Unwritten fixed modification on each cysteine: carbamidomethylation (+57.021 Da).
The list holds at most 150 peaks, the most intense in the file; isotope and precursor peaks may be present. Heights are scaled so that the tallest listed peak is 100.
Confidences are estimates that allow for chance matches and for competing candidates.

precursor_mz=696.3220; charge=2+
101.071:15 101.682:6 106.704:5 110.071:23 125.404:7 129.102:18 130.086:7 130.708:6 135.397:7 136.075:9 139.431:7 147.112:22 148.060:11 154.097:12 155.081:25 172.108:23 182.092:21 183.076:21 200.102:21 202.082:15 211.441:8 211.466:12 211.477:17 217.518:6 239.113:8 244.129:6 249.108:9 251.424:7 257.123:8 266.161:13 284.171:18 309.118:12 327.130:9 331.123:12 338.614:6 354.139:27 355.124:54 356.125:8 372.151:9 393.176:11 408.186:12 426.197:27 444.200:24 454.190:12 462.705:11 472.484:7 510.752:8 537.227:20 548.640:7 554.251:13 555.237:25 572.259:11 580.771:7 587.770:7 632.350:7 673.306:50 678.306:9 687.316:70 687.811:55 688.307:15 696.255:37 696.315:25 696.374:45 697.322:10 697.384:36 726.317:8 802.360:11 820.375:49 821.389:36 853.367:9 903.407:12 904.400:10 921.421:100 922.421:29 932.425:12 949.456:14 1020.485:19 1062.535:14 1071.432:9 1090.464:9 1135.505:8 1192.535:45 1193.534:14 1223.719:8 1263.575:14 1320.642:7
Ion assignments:
| m/z | ion |
|---|---|
| 921.421 | y7 |
| 687.316 | precursor-18^2 |
| 687.811 | precursor-18^2 M+1 |
| 355.124 | b4-17 |
| 673.306 | y5 |
| 820.375 | b8 |
| 1192.535 | y10 |
| 922.421 | y7 M+1 |
| 354.139 | b4-18 |
| 555.237 | b6-17 |
| 696.315 | precursor^2 |
| 444.200 | y3 |
| 172.108 | a2 |
| 110.071 | H immonium |
| 147.112 | y1 |
| 182.092 | b2-18 |
| 200.102 | b2 |
| 183.076 | b2-17 |
| 1020.485 | y8 |
| 129.102 | y1-18 |
| 284.171 | y2 |
| 688.307 | precursor-18^2 M+2 |
| 101.071 | a1 |
| 1193.534 | y10 M+1 |
| 1263.575 | y11 |
| 554.251 | b6-18 |
| 266.161 | y2-18 |
| 903.407 | y7-18 |
| 454.190 | b5-17 |
| 572.259 | b6 |
| 1090.464 | b10-18 |
| 372.151 | b4 |
| 239.113 | b3-18 |
| 356.125 | b4-17 M+1 |
| 510.752 | y8^2 |
| 1135.505 | y9 |
| 257.123 | b3 |
| 130.086 | y1-17 |
| 587.770 | y10-18^2 |
Proposed peptide: QAGDVTFTQCHK [99%]
Modifications: only the fixed ones; Formula: C58H90N18O20S; Precursor error: -0.4 ppm; From protein: Serine-arginine protein 55-like (LOC116306158, A0A6P8IXE9)

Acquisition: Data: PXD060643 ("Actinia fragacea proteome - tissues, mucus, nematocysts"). The sample originates from Actinia fragacea. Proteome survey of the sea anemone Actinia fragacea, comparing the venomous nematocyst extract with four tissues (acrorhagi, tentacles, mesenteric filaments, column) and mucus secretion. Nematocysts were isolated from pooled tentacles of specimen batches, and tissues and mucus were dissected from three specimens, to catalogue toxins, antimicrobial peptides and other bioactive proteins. Sample details: material: nematocysts; extract: SDT buffer protein extract, trypsin digest. Digested with trypsin. The mass spectrometer used for acquisition was Q Exactive HF.